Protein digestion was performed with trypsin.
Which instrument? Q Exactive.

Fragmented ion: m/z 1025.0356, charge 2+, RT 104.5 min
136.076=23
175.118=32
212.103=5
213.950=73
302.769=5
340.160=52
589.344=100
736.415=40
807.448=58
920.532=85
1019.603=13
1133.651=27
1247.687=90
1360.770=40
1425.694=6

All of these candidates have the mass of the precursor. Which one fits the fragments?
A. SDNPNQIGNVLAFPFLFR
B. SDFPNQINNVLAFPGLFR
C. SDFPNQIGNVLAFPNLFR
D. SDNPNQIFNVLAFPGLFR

B. The b and y ion matches total 1 for A, 9 for B, 3 for C and 7 for D.

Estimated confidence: near certain
Annotated peaks:
y(1)+ 175.118
PN internal 212.103
PNQ internal 340.160
y(5)+ 589.344
y(6)+ 736.415
y(7)+ 807.448
y(8)+ 920.532
y(9)+ 1019.603
y(10)+ 1133.651
y(11)+ 1247.687
y(12)+ 1360.770